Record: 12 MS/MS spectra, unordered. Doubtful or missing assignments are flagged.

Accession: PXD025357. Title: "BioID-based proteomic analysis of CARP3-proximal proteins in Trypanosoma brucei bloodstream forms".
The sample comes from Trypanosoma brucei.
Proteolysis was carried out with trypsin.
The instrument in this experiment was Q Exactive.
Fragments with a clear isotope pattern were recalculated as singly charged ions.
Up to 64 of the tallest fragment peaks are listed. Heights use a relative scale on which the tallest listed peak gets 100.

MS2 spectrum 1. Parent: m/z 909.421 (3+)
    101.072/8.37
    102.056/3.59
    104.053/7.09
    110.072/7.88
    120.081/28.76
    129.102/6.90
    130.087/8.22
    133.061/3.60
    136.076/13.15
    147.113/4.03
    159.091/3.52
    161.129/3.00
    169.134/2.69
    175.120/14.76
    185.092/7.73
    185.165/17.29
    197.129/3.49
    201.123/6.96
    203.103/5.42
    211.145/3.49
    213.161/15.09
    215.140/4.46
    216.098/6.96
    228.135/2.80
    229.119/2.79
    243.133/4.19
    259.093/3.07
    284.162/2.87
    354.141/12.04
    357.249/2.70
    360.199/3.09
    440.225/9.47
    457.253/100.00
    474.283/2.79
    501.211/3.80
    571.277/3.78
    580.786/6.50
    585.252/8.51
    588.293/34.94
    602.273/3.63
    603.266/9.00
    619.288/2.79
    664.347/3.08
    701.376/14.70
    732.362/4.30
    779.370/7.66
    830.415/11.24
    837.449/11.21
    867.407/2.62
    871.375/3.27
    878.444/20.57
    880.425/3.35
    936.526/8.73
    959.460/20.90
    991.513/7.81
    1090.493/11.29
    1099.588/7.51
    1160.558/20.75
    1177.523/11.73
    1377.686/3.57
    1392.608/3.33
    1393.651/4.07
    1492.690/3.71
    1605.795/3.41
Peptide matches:
  TTVN[Deamidated]GEPC[Carbamidomethyl]LTFISQSMEEIMPGQR [95%]
Molecular formula: C114H184N30O41S3; Cleavages seen: 12 of 23; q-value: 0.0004; Protein: Present in the outer mitochondrial membrane proteome 10 (Tb11.01.4740, Q382L8)
Labelled peaks:
  101.072 imm(Q)
  102.056 imm(E)
  104.053 imm(M)
  120.081 imm(F)
  175.120 y1
  185.092 b2-H2O
  197.129 int LT-H2O
  201.123 int TV
  203.103 b2
  215.140 int LT
  216.098 int SQ
  243.133 int EI
  259.093 int EE
  284.162 b3-H2O
  360.199 y3
  440.225 y4-NH3
  457.253 y4
  571.277 y5-NH3
  585.252 b6-H2O
  588.293 y5
  603.266 b6
  619.288 int PC[Carbamidomethyl]LTF
  701.376 y6
  830.415 y7
  959.460 y8
  1090.493 y9
  1177.523 y10
  1392.608 y12

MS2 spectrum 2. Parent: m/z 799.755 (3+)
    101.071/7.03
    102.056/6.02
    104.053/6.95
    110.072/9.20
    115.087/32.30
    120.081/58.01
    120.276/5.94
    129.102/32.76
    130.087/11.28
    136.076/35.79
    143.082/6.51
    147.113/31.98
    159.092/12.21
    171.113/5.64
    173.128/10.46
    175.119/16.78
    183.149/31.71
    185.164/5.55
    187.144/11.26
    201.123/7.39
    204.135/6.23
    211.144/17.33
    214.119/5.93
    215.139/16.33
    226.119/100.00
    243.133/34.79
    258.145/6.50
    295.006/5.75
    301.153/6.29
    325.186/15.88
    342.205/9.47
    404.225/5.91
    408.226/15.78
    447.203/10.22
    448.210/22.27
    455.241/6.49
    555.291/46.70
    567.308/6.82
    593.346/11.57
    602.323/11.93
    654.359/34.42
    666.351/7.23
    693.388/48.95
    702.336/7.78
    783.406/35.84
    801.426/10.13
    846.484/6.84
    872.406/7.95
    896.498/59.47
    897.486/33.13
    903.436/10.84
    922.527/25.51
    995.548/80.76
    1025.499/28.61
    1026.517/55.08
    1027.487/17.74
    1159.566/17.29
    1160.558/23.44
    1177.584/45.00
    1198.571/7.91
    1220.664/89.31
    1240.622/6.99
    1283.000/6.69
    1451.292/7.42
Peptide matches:
  LELVHTPAN[Deamidated]GGSPQVLEVFNFK [90%]
Molecular formula: C110H169N27O33; Cleavages seen: 10 of 21; Protein: Isocitrate dehydrogenase [NADP] (Tb08.10J17.710, Q580Y9)
Labelled peaks:
  101.071 imm(Q)
  102.056 imm(E)
  110.072 imm(H)
  120.081 imm(F)
  129.102 y1-H2O
  130.087 y1-NH3
  147.113 y1
  215.139 a2
  226.119 int PQ
  243.133 b2
  325.186 int PQV
  408.226 y3
  555.291 y4
  602.323 y10-NH3++
  654.359 y5
  693.388 b6
  783.406 y6
  896.498 y7
  995.548 y8
  1159.566 b12-H2O
  1160.558 b12-NH3
  1177.584 b12
  1220.664 y10

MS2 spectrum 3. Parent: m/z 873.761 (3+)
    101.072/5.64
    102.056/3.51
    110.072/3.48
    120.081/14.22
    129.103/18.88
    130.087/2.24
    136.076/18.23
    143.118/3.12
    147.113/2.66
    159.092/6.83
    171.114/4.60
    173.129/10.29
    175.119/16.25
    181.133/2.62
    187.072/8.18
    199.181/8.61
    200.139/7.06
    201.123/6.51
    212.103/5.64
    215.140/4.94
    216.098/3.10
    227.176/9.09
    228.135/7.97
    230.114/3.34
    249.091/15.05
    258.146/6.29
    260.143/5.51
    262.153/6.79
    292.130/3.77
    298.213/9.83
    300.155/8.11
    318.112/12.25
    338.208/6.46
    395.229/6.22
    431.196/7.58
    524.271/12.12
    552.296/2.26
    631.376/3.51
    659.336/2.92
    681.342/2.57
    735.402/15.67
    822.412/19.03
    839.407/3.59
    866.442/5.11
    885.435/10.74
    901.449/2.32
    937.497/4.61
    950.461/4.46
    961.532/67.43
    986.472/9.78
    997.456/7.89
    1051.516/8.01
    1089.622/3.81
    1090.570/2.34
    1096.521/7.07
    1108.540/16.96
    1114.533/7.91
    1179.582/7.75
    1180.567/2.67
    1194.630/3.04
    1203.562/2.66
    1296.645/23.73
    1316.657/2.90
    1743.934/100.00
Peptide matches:
  SLGLESAFEQYTIAGTQYQENLR with an M+1 precursor [85%]
  anything else [15%]
Molecular formula: C115H176N30O40; Cleavages seen: 8 of 22; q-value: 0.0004; Protein: Uncharacterized protein (1F7.275, Q586C8)
Labelled peaks:
  101.072 imm(Q)
  102.056 imm(E)
  120.081 imm(F)
  136.076 imm(Y)
  173.129 a2
  175.119 y1
  201.123 b2
  212.103 int AGT-H2O
  230.114 int AGT
  258.146 b3
  300.155 int GLE
  822.412 y6
  950.461 y7
  1051.516 y8
  1108.540 y9
  1179.582 y10

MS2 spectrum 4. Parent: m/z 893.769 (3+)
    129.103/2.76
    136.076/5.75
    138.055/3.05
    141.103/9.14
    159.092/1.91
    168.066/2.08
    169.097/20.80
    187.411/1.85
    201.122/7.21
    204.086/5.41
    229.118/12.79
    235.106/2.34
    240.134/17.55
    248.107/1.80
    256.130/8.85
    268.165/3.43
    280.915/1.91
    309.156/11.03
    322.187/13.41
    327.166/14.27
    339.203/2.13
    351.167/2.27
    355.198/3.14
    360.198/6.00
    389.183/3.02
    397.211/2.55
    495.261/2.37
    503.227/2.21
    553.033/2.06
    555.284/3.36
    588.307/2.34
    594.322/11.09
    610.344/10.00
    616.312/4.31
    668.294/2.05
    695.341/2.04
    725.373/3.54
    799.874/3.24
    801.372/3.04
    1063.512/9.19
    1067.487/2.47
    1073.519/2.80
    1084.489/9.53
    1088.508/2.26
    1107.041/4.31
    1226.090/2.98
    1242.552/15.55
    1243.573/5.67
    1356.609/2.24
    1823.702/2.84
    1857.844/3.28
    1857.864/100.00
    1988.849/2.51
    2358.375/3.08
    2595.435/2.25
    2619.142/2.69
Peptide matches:
  VEPAASPAVPYGAGGISAGGMNN[Deamidated]HLGGAR [85%]
  anything else [15%]
Molecular formula: C114H179N35O38S; Cleavages seen: 9 of 28; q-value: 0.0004; Protein: RNA-binding protein, putative (Tb11.01.5690, Q382C7)
Labelled peaks:
  136.076 imm(Y)
  141.103 int PA-CO
  169.097 int PA
  201.122 a2
  229.118 b2
  240.134 int PAA
  256.130 int ASP
  268.165 int PAV
  327.166 int PAAS
  355.198 int SPAV
  360.198 y4
  389.183 int PYGA
  397.211 b4
  503.227 int PYGAGG
  555.284 b6
  610.344 y6
  725.373 y7
  1067.487 y11-NH3
  1084.489 y11
  1226.090 y27++
  1242.552 y13
  1857.864 y20

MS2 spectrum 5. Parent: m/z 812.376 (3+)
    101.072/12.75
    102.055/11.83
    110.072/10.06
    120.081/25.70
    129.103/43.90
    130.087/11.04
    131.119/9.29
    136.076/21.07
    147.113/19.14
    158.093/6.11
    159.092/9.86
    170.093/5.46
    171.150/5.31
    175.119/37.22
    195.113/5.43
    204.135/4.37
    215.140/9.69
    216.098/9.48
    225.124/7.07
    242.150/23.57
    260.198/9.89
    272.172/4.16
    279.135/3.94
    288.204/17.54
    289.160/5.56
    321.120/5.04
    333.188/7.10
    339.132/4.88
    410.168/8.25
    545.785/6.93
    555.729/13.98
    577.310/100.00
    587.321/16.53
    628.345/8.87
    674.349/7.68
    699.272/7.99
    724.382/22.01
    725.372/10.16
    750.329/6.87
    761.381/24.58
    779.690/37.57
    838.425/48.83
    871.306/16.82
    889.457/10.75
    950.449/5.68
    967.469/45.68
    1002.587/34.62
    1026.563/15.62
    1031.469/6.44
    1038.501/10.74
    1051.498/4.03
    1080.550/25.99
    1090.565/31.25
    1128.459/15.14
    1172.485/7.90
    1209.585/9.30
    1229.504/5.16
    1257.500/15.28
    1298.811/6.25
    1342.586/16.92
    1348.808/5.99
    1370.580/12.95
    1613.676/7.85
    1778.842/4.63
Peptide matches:
  LQYSFFNDENTSVQSSPTNAGK with an M+1 precursor [70%]
  LQYSFFN[Deamidated]DENTSVQSSPTNAGK [10%]
  LQYSFFNDEN[Deamidated]TSVQSSPTNAGK [10%]
  anything else [10%]
Protein: Kinesin, putative (Tb11.02.0090, Q386R1)
Labelled peaks for the first candidate:
  101.072 imm(Q)
  102.055 imm(E)
  120.081 imm(F)
  129.103 y1-H2O
  130.087 y1-NH3
  136.076 imm(Y)
  147.113 y1
  195.113 y4++
  204.135 y2
  225.124 b2-NH3
  242.150 b2
  587.321 y6
  674.349 y7
  761.381 y8

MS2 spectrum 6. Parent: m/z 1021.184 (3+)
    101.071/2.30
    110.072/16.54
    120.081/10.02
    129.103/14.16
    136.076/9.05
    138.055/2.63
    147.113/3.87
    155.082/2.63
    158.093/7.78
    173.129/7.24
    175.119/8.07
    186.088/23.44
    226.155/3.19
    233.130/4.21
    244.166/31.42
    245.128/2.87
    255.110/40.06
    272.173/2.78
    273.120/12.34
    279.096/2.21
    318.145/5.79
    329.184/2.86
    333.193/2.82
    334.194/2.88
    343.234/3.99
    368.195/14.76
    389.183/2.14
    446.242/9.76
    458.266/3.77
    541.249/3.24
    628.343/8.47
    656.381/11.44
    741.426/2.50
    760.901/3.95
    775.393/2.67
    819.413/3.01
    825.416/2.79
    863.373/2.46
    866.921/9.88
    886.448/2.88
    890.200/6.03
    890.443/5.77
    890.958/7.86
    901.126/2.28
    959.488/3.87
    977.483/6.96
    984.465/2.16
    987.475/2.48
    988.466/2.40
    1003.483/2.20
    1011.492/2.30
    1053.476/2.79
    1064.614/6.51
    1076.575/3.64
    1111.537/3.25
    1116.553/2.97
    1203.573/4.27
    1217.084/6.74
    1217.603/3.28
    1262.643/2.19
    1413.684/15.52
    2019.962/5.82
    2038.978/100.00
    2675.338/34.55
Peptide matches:
  NASIPGYKPIPGESHVSSYVGTFVDDVPK with an M+1 precursor [90%]
Molecular formula: C139H210N34O44; Cleavages seen: 13 of 28; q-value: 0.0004; Protein: MORN repeat (Tb03.26J7.480, Q580L5)
Labelled peaks:
  110.072 imm(H)
  120.081 imm(F)
  129.103 y1-H2O
  136.076 imm(Y)
  147.113 y1
  155.082 int PG
  158.093 a2
  186.088 b2
  226.155 y2-H2O
  244.166 y2
  245.128 a3
  255.110 b3-H2O
  273.120 b3
  318.145 int PGY
  343.234 y3
  368.195 b4-H2O
  446.242 int PGYK
  458.266 y4
  656.381 int PGYKPI
  819.413 y7
  825.416 y15++
  959.488 y9-H2O
  977.483 y9
  984.465 b19-NH3++
  1076.575 y10
  1413.684 y13
  2019.962 y19
  2675.338 y25

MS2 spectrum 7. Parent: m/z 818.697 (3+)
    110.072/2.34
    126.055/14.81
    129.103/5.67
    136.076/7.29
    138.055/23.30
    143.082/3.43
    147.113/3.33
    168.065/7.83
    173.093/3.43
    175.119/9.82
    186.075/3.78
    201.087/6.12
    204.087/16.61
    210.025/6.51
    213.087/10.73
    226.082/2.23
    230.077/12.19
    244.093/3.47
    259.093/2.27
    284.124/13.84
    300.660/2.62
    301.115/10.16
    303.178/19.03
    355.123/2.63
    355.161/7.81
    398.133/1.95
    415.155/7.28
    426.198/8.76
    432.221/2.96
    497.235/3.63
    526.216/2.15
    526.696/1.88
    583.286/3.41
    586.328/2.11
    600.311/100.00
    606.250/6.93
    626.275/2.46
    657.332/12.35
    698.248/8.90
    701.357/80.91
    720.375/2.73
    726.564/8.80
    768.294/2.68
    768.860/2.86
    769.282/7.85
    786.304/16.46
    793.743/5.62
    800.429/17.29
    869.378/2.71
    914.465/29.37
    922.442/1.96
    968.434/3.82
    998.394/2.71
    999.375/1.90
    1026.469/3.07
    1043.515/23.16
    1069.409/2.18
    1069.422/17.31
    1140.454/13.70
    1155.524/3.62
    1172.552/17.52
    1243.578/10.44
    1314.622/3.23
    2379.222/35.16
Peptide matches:
  NDANN[Deamidated]GGAAPDAAAAEENVTPAEQR [90%]
Molecular formula: C97H152N32O43; Cleavages seen: 17 of 24; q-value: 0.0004; Protein: NTF2 domain-containing protein (Tb10.70.5500, Q38C20)
Labelled peaks:
  143.082 int AA
  173.093 int AE-CO
  175.119 y1
  201.087 int AE
  213.087 int PD
  226.082 int EN-H2O
  230.077 b2
  244.093 int EN
  259.093 int EE
  284.124 int APD
  300.660 y5++
  301.115 b3
  303.178 y2
  355.161 int AAPD
  398.133 b4-NH3
  415.155 b4
  426.198 int PAEQ
  432.221 y3
  497.235 int PDAAAA
  583.286 y5-NH3
  600.311 y5
  698.248 b8-NH3
  701.357 y6
  768.294 b9-H2O
  769.282 b9-NH3
  786.304 b9
  800.429 y7
  914.465 y8
  998.394 b11
  1043.515 y9
  1069.422 b12
  1140.454 b13
  1155.524 y10-NH3
  1172.552 y10
  1243.578 y11
  1314.622 y12

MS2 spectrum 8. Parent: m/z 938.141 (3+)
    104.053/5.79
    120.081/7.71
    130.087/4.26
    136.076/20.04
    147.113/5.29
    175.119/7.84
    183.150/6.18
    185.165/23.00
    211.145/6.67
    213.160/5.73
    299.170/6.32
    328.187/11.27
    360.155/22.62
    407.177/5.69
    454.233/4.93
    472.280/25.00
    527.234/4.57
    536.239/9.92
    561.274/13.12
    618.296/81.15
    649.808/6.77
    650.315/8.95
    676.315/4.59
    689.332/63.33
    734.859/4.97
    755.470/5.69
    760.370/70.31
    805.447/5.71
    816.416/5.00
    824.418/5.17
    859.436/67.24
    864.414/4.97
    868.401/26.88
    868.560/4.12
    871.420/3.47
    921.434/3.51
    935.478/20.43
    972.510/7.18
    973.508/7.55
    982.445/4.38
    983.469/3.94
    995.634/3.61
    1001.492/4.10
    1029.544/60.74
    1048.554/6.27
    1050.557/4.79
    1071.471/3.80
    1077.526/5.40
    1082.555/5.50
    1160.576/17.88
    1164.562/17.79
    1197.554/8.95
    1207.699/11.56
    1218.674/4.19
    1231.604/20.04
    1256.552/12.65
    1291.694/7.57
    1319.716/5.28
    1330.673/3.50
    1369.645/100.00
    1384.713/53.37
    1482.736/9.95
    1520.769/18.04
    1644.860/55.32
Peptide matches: none found

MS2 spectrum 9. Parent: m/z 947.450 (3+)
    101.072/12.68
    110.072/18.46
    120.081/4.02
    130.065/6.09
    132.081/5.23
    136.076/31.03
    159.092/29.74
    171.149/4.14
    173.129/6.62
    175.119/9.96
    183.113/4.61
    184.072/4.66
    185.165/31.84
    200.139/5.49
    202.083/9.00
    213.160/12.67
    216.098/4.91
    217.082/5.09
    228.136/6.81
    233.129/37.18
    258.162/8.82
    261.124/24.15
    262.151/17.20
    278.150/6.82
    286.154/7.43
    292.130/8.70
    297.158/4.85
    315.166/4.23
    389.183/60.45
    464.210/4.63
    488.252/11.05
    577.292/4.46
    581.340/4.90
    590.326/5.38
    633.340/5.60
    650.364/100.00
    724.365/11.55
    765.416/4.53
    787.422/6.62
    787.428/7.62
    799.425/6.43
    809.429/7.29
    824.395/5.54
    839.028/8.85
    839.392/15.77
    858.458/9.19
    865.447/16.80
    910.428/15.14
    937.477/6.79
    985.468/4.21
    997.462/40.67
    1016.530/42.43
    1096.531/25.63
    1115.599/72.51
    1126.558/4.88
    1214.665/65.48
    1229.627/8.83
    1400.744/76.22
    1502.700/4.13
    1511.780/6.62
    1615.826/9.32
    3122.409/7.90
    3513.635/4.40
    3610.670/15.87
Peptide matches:
  TYM[Oxidation]K[Carbamidomethyl]NILGYTDEELVSADFISDSR [70%]
  anything else [30%]
Labelled peaks:
  120.081 imm(F)
  136.076 imm(Y)
  175.119 y1
  262.151 y2
  464.210 y4
  577.292 y5
  724.365 y6
  824.395 b6
  839.392 y7
  910.428 y8
  937.477 b7
  997.462 y9
  1096.531 y10
  1502.700 b12

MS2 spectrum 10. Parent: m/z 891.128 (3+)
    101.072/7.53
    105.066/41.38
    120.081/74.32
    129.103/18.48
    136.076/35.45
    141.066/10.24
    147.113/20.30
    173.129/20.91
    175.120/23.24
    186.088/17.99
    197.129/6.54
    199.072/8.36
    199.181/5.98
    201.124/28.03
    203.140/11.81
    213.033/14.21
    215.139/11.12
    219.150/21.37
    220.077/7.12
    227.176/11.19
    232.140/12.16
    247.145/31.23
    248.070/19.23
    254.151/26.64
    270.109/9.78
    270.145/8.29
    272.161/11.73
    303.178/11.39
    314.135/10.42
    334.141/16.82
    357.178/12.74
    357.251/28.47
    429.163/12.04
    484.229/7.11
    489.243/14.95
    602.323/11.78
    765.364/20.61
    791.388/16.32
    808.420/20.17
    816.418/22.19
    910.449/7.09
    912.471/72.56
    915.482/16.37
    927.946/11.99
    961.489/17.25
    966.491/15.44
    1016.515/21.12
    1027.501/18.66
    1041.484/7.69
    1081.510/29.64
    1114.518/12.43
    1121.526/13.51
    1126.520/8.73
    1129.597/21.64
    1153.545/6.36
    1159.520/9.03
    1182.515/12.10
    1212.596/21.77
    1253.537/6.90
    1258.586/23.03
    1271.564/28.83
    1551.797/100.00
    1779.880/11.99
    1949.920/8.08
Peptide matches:
  VFLTGLVSPESLNSTVDPFALHN[Deamidated]GR [90%]
Molecular formula: C120H187N31O38; Cleavages seen: 7 of 24; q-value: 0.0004; Protein: Ubiquitin-activating enzyme E1, putative (Tb08.26A17.680, Q57XC5)
Labelled peaks:
  120.081 imm(F)
  175.120 y1
  219.150 a2
  232.140 y2
  247.145 b2
  254.151 int LTG-H2O
  272.161 int LTG
  314.135 int SPE
  484.229 y4
  912.471 y8
  927.946 y17++
  1027.501 y9

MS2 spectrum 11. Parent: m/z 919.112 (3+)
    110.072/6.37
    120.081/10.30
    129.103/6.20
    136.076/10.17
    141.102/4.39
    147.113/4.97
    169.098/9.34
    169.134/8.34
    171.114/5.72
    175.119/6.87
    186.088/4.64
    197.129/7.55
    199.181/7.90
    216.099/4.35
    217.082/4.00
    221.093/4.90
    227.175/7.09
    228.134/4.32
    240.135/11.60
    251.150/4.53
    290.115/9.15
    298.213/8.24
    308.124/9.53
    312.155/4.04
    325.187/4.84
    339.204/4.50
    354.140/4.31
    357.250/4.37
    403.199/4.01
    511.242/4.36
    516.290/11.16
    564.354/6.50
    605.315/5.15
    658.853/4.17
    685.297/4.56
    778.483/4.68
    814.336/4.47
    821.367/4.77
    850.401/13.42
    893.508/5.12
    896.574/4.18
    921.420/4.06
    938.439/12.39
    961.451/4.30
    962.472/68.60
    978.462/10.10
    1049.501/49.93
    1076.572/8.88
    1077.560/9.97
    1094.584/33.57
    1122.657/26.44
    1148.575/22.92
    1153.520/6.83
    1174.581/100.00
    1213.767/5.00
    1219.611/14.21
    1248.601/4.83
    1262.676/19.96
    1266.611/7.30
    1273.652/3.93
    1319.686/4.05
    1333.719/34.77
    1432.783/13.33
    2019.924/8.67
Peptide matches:
  QGGQFGTYVTNLSEVPVQC[Propionamide]ADEITK [40%]
  anything else [60%]
Labelled peaks:
  120.081 imm(F)
  129.103 y1-H2O
  136.076 imm(Y)
  147.113 y1
  186.088 b2
  325.187 int PVQ
  354.140 b4-NH3
  605.315 y5
  685.297 int PVQC[Propionamide]AD
  821.367 b8-H2O
  850.401 y7
  921.420 b9-NH3
  938.439 b9
  978.462 y8
  1153.520 b11
  1174.581 y10
  1248.601 b12-H2O
  1266.611 b12
  1273.652 y11

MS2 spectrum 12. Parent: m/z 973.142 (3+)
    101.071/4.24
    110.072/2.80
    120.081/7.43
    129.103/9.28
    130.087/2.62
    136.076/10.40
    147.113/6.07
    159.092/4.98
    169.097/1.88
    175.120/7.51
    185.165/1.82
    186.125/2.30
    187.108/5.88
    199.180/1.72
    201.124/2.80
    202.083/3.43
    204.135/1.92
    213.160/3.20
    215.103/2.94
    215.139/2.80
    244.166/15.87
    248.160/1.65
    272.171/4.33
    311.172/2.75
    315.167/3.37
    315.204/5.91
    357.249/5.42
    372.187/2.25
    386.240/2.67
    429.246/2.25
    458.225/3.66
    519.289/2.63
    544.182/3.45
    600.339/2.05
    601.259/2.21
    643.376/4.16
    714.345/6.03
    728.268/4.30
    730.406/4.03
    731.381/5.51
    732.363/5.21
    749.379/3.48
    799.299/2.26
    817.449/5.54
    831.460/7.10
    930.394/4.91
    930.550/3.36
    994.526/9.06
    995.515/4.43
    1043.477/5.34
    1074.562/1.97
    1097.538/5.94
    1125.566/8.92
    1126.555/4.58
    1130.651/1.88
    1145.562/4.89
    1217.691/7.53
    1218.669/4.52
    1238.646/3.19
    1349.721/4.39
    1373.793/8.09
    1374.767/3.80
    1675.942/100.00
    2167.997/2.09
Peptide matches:
  SNLGYTIPGNC[Carbamidomethyl]DTTALIMYTSGTVAAPK with an M+1 precursor [98%]
Molecular formula: C126H202N32O43S2; Cleavages seen: 14 of 27; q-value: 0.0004; Protein: Fatty acyl CoA syntetase 1 (Tb09.160.2770, Q38FC0)
Labelled peaks:
  129.103 y1-H2O
  130.087 y1-NH3
  136.076 imm(Y)
  147.113 y1
  202.083 b2
  244.166 y2
  315.167 b3
  315.204 y3
  372.187 b4
  386.240 y4
  544.182 int PGNC[Carbamidomethyl]D
  643.376 y7
  730.406 y8
  731.381 b7-H2O
  732.363 b7-NH3
  749.379 b7
  831.460 y9
  994.526 y10
  1125.566 y11
  1238.646 y12
  2167.997 y21